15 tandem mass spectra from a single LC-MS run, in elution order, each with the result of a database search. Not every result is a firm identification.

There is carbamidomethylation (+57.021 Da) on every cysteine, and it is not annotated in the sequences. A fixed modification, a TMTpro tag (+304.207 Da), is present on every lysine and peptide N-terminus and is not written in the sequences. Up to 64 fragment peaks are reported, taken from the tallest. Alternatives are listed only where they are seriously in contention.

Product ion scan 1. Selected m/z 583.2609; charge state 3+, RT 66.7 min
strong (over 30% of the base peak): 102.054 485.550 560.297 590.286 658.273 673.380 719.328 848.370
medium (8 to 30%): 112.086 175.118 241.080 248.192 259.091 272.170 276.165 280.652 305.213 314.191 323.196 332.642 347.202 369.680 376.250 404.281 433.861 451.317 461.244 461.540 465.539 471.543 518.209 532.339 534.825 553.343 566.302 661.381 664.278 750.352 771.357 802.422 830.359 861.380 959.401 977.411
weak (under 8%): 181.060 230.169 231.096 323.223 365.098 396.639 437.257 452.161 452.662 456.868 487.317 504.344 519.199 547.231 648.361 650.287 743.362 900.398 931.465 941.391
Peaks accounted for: 175.118 y1 +R, 276.165 y2 +T, 347.202 y3 +A, 461.244 y4 +N, 590.286 y5 +E, 719.328 y6 +E, 848.370 y7 +E, 977.411 y8 +E, 376.250 b1 +A, 658.273 b3 +S[Phospho]D, 771.357 b4 +L, 900.398 b5 +E, 830.359 y7-18, 959.401 y8-18, 560.297 b3-98, 673.380 b4-98, 802.422 b5-98, 931.465 b6-98, 743.362 a4, 231.096 internal-EE-28, 241.080 internal-EE-18, 259.091 internal-EE, 102.054 immonium E, 112.086 immonium R-17, 305.213 whole tag
ID: AS[Phospho]DLEEEENATR 0.99
Intensity explained: 55%

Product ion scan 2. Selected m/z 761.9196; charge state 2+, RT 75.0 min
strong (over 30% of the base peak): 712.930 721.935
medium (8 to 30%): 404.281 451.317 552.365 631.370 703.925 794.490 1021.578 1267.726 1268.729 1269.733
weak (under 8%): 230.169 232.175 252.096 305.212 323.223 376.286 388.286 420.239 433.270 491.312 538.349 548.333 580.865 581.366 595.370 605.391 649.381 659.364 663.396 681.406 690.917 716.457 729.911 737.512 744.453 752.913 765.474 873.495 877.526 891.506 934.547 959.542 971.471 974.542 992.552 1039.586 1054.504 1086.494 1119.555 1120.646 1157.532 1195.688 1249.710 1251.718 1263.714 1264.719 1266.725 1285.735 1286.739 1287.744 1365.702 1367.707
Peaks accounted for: 451.317 y1 +K, 552.365 y2 +T, 681.406 y3 +E, 794.490 y4 +L, 1119.555 y7 +SGT[Phospho], 404.281 b1 +V, 491.312 b2 +S, 548.333 b3 +G, 971.471 b6 +T[Phospho]LE, 663.396 y3-18, 877.526 y5-98, 934.547 y6-98, 1021.578 y7-98, 631.370 b4-98, 744.453 b5-98, 873.495 b6-98, 974.542 b7-98, 1054.504 b7-18, 376.286 a1, 712.930 parent-98^2, 752.913 parent-18^2, 305.212 whole tag
ID: VSGT[Phospho]LETK 0.99
Intensity explained: 55%

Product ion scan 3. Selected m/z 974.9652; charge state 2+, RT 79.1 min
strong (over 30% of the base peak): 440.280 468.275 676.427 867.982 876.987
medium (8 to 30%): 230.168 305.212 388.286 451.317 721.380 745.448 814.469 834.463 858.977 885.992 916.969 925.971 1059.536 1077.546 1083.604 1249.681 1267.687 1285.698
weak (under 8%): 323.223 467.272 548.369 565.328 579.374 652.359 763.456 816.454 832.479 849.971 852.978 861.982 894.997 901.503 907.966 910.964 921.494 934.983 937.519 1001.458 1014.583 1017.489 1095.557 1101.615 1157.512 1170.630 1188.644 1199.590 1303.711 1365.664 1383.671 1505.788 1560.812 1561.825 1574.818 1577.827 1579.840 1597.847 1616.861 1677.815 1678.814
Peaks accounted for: 451.317 y1 +K, 579.374 y2 +Q, 676.427 y3 +P, 1017.489 y6 +SSS[Phospho], 468.275 b1 +Y, 565.328 b2 +P, 652.359 b3 +S, 745.448 y4-98, 832.479 y5-98, 1199.590 y8-98, 1383.671 y10-98, 721.380 b4-98, 834.463 b5-98, 921.494 b6-98, 1001.458 b6-18, 440.280 a1, 925.971 parent-98^2, 305.212 whole tag
ID: YPSS[Phospho]ISSS[Phospho]PQK 0.70 or YPSS[Phospho]ISS[Phospho]SPQK 0.25

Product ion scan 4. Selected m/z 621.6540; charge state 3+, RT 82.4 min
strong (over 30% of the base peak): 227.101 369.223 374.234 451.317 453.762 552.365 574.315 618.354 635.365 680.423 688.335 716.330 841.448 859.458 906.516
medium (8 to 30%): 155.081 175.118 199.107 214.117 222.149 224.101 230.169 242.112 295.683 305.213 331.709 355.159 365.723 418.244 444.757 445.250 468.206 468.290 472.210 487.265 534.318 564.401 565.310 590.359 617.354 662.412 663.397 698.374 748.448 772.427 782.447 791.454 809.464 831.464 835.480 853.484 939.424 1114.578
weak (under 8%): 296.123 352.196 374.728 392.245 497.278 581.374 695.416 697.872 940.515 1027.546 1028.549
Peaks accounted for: 451.317 y1 +K, 552.365 y2 +T, 680.423 y3 +Q, 809.464 y4 +E, 906.516 y5 +P, 453.762 y5^2, 497.278 y6^2 +S, 574.315 y8^2 +PG, 472.210 b1 +S[Phospho], 716.330 b3 +PF, 662.412 y3-18, 663.397 y3-17, 331.709 y3-18^2, 791.454 y4-18, 444.757 y5-18^2, 445.250 y5-17^2, 565.310 y8-18^2, 618.354 b3-98, 772.427 b5-98, 859.458 b6-98, 939.424 b6-18, 688.335 a3, 155.081 internal-PG, 199.107 internal-PE-28, 224.101 internal-PGS-18, 227.101 internal-PE, 242.112 internal-PGS, 355.159 internal-PEQ, 468.206 internal-PGSPE, 305.213 whole tag
ID: S[Phospho]PFPGSPEQTK 0.99
Intensity explained: 62%

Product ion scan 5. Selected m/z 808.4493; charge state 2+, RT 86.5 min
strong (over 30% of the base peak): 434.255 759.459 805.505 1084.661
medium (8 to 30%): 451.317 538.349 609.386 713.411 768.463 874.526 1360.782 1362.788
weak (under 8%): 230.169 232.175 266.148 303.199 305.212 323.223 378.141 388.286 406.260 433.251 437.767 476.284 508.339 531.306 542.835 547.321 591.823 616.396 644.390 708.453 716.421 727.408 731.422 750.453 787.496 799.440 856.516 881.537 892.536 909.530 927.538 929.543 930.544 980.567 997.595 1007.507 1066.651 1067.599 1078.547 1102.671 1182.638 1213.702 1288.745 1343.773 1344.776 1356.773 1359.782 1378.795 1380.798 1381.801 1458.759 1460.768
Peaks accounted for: 451.317 y1 +K, 538.349 y2 +S, 609.386 y3 +A, 708.453 y4 +V, 805.505 y5 +P, 1182.638 y8 +PLS[Phospho], 591.823 y8^2, 434.255 b1 +E, 531.306 b2 +P, 644.390 b3 +L, 1007.507 b6 +S[Phospho]PV, 1078.547 b7 +A, 787.496 y5-18, 874.526 y6-98, 437.767 y6-98^2, 1084.661 y8-98, 542.835 y8-98^2, 713.411 b4-98, 909.530 b6-98, 980.567 b7-98, 1067.599 b8-98, 406.260 a1, 616.396 a3, 759.459 parent-98^2, 799.440 parent-18^2, 378.141 internal-PLS[Phospho], 305.212 whole tag
ID: EPLS[Phospho]PVASK 0.99
Intensity explained: 74%

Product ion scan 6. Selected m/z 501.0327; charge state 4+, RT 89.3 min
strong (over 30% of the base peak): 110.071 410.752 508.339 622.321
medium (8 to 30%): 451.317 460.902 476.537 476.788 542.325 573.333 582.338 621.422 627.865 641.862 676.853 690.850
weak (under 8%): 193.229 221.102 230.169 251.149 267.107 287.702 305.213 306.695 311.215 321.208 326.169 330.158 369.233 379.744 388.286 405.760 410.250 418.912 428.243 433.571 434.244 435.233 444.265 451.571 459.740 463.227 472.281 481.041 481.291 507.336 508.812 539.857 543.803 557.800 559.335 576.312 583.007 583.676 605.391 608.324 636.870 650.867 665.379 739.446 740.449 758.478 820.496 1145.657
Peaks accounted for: 451.317 y1 +K, 508.339 y2 +G, 621.422 y3 +L, 311.215 y3^2, 758.478 y4 +H, 379.744 y4^2, 444.265 y5^2 +E, 542.325 y7^2 +PV, 287.702 b2^2 +LR, 369.233 b3^2 +Y, 459.740 b4^2 +T[Phospho], 557.800 b6^2 +PV, 622.321 b7^2 +E, 690.850 b8^2 +H, 460.902 b8^3, 665.379 y9-98^2, 820.496 b4-98, 410.752 b4-98^2, 508.812 b6-98^2, 1145.657 b7-98, 573.333 b7-98^2, 641.862 b8-98^2, 476.537 parent-98^4, 251.149 internal-HL, 267.107 internal-EH, 326.169 internal-PVE, 463.227 internal-PVEH, 576.312 internal-PVEHL, 110.071 immonium H, 305.213 whole tag, 476.788 parent-98^4 13C
ID: LRYT[Phospho]PVEHLGK 0.99
Intensity explained: 76%

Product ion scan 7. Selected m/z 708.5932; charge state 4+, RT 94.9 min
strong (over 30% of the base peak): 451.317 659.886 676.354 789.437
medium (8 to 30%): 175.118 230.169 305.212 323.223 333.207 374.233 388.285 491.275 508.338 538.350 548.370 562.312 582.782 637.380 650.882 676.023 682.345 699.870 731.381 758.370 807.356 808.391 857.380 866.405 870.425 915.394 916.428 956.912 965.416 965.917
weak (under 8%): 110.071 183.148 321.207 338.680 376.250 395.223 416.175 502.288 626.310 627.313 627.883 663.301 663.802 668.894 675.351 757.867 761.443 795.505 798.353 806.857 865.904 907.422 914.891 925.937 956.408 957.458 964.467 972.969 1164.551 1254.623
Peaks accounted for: 175.118 y1 +R, 731.381 y6, 663.301 y11^2, 806.857 y14^2 +GTE, 857.380 y15^2 +T, 914.891 y16^2 +D, 965.416 y17^2 +T, 376.250 b1 +A, 491.275 b2 +D, 562.312 b3 +A, 676.354 b4 +N, 789.437 b5 +L, 757.867 y14-98^2, 808.391 y15-98^2, 865.904 y16-98^2, 916.428 y17-98^2, 956.408 y17-18^2, 972.969 y18-98^2, 761.443 a5, 305.212 whole tag, 663.802 y11^2 13C, 758.370 y14-98^2 13C, 807.356 y14^2 13C, 866.405 y16-98^2 13C, 915.394 y16^2 13C, 956.912 y17-18^2 13C, 965.917 y17^2 13C
ID: ADANLLTDTGTESSPRS[Phospho]PVCSLR 0.55 or ADANLLTDTGTESS[Phospho]PRSPVCSLR 0.25 or ADANLLTDTGTES[Phospho]SPRSPVCSLR 0.15

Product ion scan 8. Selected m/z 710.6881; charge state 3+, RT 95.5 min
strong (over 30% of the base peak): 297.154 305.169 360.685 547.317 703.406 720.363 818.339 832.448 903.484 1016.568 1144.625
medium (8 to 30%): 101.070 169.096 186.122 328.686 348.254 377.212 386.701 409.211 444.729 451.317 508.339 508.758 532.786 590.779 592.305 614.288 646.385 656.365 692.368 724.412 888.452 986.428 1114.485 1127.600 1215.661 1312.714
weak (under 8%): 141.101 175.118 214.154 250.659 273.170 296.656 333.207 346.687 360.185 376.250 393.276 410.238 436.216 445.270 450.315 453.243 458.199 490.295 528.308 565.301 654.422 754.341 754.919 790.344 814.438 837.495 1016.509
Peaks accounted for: 175.118 y1 +R, 377.212 y3 +TT, 490.295 y4 +I, 547.317 y5 +G, 646.385 y6 +V, 703.406 y7 +G, 832.448 y8 +E, 903.484 y9 +A, 1016.568 y10 +I, 1144.625 y11 +Q, 1215.661 y12 +A, 1312.714 y13 +P, 376.250 b1 +A, 818.339 b4 +S[Phospho]M[Oxidation]Q, 986.428 b6 +PA, 1114.485 b7 +Q, 360.185 y3-17, 814.438 y8-18, 1127.600 y11-17, 445.270 b2-98, 592.305 b3-98, 720.363 b4-98, 754.341 b4-64, 888.452 b6-98, 1016.509 b7-98, 348.254 a1, 790.344 a4, 141.101 internal-PA-28, 169.096 internal-PA, 297.154 internal-QPA, 410.238 internal-PAQI, 101.070 immonium Q
ID: AS[Phospho]M[Oxidation]QPAQIAEGVGITTR 0.99
Intensity explained: 69%

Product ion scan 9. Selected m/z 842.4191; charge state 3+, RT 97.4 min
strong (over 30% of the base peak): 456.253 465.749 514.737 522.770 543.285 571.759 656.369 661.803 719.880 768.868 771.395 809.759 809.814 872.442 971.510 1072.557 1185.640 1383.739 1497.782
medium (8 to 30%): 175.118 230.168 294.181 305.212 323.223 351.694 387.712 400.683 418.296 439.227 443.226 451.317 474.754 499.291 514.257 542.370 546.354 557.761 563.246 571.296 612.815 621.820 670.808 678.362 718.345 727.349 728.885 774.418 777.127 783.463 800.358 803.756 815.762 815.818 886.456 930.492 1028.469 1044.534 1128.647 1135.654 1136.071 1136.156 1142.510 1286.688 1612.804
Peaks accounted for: 175.118 y1 +R, 456.253 y4 +PPS, 543.285 y5 +S, 656.369 y6 +I, 771.395 y7 +D, 872.442 y8 +T, 971.510 y9 +V, 1072.557 y10 +T, 1185.640 y11 +L, 1286.688 y12 +T, 1383.739 y13 +P, 1497.782 y14 +N, 1612.804 y15 +D, 800.358 b4, 400.683 b4^2, 1028.469 b6 +ID, 514.737 b6^2, 1142.510 b7 +N, 571.759 b7^2, 670.808 b9^2 +PT, 727.349 b10^2 +L, 439.227 y4-17, 294.181 b3-98^2, 351.694 b4-98^2, 930.492 b6-98, 465.749 b6-98^2, 1044.534 b7-98, 522.770 b7-98^2, 563.246 b7-17^2, 571.296 b8-98^2, 621.820 b9-98^2, 661.803 b9-18^2, 678.362 b10-98^2, 718.345 b10-18^2, 728.885 b11-98^2, 768.868 b11-18^2, 886.456 b14-98^2, 809.759 parent-98^3, 305.212 whole tag
ID: RGS[Phospho]DIDNPTLTVTDISPPSR 0.98
Intensity explained: 74%

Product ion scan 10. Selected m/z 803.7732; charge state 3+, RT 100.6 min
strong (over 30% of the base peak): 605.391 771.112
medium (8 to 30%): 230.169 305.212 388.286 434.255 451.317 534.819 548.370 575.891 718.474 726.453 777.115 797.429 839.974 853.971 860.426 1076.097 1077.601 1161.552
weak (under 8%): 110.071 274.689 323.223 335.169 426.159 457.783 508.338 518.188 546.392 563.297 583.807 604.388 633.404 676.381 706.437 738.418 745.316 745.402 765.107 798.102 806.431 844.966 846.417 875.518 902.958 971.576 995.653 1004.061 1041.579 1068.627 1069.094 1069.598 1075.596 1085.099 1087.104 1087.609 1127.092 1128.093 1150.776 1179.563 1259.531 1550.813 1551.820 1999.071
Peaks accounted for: 451.317 y1 +K, 508.338 y2 +G, 605.391 y3 +P, 718.474 y4 +L, 1150.776 y5 +K, 575.891 y5^2, 633.404 y6^2 +D, 726.453 y8^2 +SV, 434.255 b1 +E, 563.297 b2 +E, 676.381 b3 +L, 1259.531 b8, 846.417 b9^2 +K, 902.958 b10^2 +L, 745.402 b4-98, 860.426 b5-98, 1161.552 b8-98, 797.429 b9-98^2, 853.971 b10-98^2, 771.112 parent-98^3, 798.102 parent-17^3, 546.392 internal-KL, 305.212 whole tag
ID: EELS[Phospho]DSVDKLPGK 0.95
Intensity explained: 60%

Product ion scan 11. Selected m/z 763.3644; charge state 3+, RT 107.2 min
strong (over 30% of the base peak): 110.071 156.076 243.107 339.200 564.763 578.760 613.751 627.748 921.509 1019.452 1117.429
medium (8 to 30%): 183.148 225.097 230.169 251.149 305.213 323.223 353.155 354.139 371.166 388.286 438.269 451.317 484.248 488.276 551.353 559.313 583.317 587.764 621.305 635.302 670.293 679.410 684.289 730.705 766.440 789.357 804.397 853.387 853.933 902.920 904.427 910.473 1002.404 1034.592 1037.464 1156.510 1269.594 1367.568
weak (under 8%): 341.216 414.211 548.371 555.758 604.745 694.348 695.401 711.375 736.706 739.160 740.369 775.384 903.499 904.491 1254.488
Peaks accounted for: 156.076 y1 +H, 243.107 y2 +S, 371.166 y3 +Q, 484.248 y4 +L, 583.317 y5 +V, 711.375 y6 +Q, 921.509 y8 +PL, 1034.592 y9 +L, 1002.404 b6, 1117.429 b7 +D, 1254.488 b8 +H, 627.748 b8^2, 1367.568 b9 +L, 684.289 b9^2, 789.357 b11^2 +PL, 853.387 b12^2 +Q, 902.920 b13^2 +V, 225.097 y2-18, 353.155 y3-18, 354.139 y3-17, 694.348 y6-17, 903.499 y8-18, 904.491 y8-17, 488.276 b2-98, 559.313 b3-98, 775.384 b5-98, 904.427 b6-98, 1019.452 b7-98, 1156.510 b8-98, 578.760 b8-98^2, 1269.594 b9-98, 635.302 b9-98^2, 740.369 b11-98^2, 804.397 b12-98^2, 853.933 b13-98^2, 910.473 b14-98^2, 730.705 parent-98^3, 251.149 internal-HL, 339.200 internal-PLQ, 341.216 internal-LQV, 438.269 internal-PLQV, 551.353 internal-PLQVL, 679.410 internal-PLQVLQ, 110.071 immonium H, 305.213 whole tag
ID: NS[Phospho]ASEEDHLPLQVLQSH 0.80 or NSAS[Phospho]EEDHLPLQVLQSH 0.05

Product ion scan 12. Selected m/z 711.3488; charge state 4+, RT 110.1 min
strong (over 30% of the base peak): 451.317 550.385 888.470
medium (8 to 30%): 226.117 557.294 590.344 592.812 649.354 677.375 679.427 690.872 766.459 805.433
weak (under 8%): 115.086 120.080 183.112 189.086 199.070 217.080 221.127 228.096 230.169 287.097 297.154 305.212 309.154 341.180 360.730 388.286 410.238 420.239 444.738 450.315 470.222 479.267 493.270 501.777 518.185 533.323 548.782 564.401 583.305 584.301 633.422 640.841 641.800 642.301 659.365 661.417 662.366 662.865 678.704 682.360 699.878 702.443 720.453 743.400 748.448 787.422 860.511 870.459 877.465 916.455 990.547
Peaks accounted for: 451.317 y1 +K, 550.385 y2 +V, 679.427 y3 +E, 766.459 y4 +S, 420.239 b1 +D, 533.323 b2 +L, 590.344 b3 +G, 677.375 b4 +S, 805.433 b5 +Q, 661.417 y3-18, 748.448 y4-18, 659.365 b4-18, 787.422 b5-18, 888.470 b6-98, 189.086 internal-SE-28, 199.070 internal-SE-18, 217.080 internal-SE, 226.117 internal-PQ, 287.097 internal-NDG, 297.154 internal-PQA, 410.238 internal-PQAL, 120.080 immonium F, 305.212 whole tag
ID: DLGSQT[Phospho]PQALTFNDGM[Oxidation]SEVK 0.99
Intensity explained: 65%

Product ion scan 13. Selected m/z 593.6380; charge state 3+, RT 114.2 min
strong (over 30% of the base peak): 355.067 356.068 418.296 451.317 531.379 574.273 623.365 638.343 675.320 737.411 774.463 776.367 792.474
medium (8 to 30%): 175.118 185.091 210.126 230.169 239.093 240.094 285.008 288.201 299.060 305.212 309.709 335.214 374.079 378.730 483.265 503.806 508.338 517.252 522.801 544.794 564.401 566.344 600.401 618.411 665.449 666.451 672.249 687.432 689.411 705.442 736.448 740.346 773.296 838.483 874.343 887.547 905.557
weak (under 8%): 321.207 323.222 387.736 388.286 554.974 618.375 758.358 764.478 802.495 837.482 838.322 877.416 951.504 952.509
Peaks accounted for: 175.118 y1 +R, 288.201 y2 +L, 672.249 y5 +GCS[Phospho], 773.296 y6 +T, 874.343 y7 +T, 418.296 b1 +L, 531.379 b2 +L, 618.411 b3 +S, 705.442 b4 +S, 792.474 b5 +S, 905.557 b6 +L, 517.252 y4-98, 574.273 y5-98, 675.320 y6-98, 776.367 y7-98, 600.401 b3-18, 687.432 b4-18, 774.463 b5-18, 887.547 b6-18, 764.478 a5, 305.212 whole tag
ID: LLSSSLTTGCS[Phospho]LR 0.99
Intensity explained: 45%

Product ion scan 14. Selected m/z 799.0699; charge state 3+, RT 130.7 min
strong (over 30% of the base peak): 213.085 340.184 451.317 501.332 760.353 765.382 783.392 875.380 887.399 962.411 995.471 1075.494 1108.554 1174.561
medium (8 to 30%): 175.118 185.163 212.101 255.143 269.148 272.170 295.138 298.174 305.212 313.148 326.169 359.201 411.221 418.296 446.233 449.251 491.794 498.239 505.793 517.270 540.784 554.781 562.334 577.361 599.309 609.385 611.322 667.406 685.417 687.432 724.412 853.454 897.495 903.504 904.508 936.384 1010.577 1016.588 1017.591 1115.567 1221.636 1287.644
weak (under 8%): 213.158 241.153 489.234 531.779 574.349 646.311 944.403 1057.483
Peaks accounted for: 175.118 y1 +R, 272.170 y2 +P, 359.201 y3 +S, 446.233 y4 +S, 517.270 y5 +A, 646.311 y6 +E, 760.353 y7 +N, 875.380 y8 +D, 962.411 y9 +S, 1075.494 y10 +L, 1174.561 y11 +V, 1287.644 y12 +I, 418.296 b1 +L, 599.309 b2 +T[Phospho], 783.392 b4 +PS, 995.471 b6 +PD, 1108.554 b7 +I, 1221.636 b8 +I, 255.143 y2-17, 944.403 y9-18, 1057.483 y10-18, 501.332 b2-98, 685.417 b4-98, 765.382 b4-18, 897.495 b6-98, 1010.577 b7-98, 185.163 internal-IV-28, 213.085 internal-PD, 213.158 internal-IV, 326.169 internal-PDI, 305.212 whole tag
ID: LT[Phospho]PSPDIIVLSDNEASSPR 0.99
Intensity explained: 63%

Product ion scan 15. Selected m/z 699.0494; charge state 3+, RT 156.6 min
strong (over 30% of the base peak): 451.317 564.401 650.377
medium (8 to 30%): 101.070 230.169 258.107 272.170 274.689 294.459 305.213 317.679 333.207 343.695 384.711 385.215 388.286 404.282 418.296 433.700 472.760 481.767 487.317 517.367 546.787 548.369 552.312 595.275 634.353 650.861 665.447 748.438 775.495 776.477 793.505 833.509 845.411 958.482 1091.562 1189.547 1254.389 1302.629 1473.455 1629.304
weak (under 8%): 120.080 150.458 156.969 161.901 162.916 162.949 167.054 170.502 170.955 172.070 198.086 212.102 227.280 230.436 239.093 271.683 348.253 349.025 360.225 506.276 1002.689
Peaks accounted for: 451.317 y1 +K, 564.401 y2 +L, 665.447 y3 +T, 793.505 y4 +Q, 418.296 b1 +L, 845.411 b4 +S[Phospho]M[Oxidation]L, 1189.547 b7 +SQE, 1302.629 b8 +I, 775.495 y4-18, 776.477 y4-17, 487.317 b2-98, 634.353 b3-98, 1091.562 b7-98, 101.070 immonium Q, 305.213 whole tag
ID: LS[Phospho]M[Oxidation]LSQEIQTLK 0.99
Intensity explained: 39%

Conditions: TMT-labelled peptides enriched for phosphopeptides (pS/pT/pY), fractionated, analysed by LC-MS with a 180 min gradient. The sample: fraction: 6. Protein cleavage by trypsin. Peptides were fragmented with HCD.